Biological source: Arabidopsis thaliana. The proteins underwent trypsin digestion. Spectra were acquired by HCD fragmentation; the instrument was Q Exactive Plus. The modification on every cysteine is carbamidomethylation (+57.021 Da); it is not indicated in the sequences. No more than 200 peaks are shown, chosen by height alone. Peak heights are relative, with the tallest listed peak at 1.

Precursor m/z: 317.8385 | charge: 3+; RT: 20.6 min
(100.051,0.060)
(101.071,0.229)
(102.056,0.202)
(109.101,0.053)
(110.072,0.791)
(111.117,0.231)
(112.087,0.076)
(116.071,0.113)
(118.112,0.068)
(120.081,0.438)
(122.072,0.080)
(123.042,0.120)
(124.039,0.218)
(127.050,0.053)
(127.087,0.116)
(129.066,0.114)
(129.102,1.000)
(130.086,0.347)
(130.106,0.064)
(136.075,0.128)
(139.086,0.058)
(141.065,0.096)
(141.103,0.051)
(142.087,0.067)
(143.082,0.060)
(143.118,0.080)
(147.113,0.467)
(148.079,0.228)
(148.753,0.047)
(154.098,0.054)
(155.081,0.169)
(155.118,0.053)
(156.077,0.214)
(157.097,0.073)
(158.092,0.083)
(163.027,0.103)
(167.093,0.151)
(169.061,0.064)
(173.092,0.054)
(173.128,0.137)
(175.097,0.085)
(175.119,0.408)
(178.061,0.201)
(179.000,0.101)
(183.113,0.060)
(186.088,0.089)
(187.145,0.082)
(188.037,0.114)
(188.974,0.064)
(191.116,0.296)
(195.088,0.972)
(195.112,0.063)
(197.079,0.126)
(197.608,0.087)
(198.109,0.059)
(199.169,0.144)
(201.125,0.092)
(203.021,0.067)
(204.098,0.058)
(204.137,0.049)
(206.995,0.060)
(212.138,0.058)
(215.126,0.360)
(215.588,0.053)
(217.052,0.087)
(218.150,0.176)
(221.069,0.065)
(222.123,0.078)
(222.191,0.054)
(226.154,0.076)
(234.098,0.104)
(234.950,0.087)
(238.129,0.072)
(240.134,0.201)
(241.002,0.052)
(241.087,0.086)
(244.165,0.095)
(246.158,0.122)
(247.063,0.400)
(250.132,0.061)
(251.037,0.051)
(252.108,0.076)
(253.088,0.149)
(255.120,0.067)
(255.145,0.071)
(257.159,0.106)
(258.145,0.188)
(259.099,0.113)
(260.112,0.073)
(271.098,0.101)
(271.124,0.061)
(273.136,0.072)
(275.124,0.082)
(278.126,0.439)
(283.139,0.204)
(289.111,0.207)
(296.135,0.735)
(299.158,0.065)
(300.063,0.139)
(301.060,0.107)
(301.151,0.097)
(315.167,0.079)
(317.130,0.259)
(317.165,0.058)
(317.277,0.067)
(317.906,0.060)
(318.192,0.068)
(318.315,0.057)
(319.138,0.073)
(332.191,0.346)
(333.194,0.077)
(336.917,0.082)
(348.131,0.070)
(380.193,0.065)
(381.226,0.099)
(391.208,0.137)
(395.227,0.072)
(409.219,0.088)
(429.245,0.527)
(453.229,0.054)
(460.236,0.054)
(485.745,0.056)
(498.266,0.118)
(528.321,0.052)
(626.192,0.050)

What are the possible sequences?
GHTLNPGQK
Probability: 99%
Other candidates: none found

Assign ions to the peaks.
101.071 imm. Q, 110.072 imm. H, 129.102 y1-H2O, 130.086 y1-NH3, 130.106 y1-H2O isotope, 147.113 y1, 167.093 a2, 195.088 b2, 215.126 y4++, 257.159 y2-H2O, 258.145 y2-NH3, 278.126 b3-H2O, 283.139 int. PGQ, 296.135 b3, 315.167 y3-NH3, 332.191 y3, 333.194 y3 isotope, 381.226 a4, 391.208 b4-H2O, 409.219 b4, 429.245 y4

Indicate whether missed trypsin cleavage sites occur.
It has none.

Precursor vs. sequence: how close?
The mass error is +0.3 ppm, as the calculated m/z is 317.8384.

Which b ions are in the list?
b2, b3 and b4.

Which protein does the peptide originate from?
Probable NADH dehydrogenase [ubiquinone] 1 alpha subcomplex subunit 12 (At3g03100, Q9M9M9), residues 137 to 145.